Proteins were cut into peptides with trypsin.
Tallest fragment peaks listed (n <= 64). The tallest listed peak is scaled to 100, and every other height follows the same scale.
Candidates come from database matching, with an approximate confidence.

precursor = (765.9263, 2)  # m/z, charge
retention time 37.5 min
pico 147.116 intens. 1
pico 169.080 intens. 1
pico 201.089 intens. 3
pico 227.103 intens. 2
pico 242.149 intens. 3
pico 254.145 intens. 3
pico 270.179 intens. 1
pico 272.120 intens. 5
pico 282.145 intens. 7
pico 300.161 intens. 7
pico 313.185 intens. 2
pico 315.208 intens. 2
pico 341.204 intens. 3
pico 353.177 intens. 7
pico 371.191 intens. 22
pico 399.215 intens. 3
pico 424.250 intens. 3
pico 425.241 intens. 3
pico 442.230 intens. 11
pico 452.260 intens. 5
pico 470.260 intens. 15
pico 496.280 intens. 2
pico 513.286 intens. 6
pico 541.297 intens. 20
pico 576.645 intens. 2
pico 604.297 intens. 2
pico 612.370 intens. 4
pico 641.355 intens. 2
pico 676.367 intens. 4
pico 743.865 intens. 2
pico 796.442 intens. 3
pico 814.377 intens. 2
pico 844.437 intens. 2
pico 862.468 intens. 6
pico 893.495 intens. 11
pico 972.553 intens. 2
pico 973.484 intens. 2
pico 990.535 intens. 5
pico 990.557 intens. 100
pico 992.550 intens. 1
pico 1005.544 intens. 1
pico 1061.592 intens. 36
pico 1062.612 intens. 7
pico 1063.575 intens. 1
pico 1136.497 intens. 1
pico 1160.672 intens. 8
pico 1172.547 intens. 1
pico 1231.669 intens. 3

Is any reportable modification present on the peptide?
No modification to report.

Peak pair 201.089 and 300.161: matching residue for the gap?
The distance between the peaks is 99.072, which fits the residue mass of valine (V), 99.068.

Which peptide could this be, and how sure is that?
EAVAVAPPPSPSLPAK
Match confidence: 99%
Could also be: none found

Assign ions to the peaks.
y1 (147.116) | b2 (201.089) | int AVA (242.149) | int VAV (270.179) | int SPS (272.120) | b3-H2O (282.145) | b3 (300.161) | y3 (315.208) | b4-H2O (353.177) | b4 (371.191) | b5-H2O (452.260) | b5 (470.260) | b6 (541.297) | y6 (612.370) | y8 (796.442) | y9 (893.495) | y10-H2O (972.553) | y10 (990.557) | y11 (1061.592) | y11 isotope (1062.612) | y12 (1160.672) | y13 (1231.669)

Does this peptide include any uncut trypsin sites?
None present.

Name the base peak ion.
The peak at m/z 990.557 is assigned to y10, which represents the last 10 residues (PPPSPSLPAK), charge 1+.

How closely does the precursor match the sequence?
The m/z should be 765.9299 in theory, so the error is -4.8 ppm.

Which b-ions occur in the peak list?
b2, b3, b4, b5 and b6.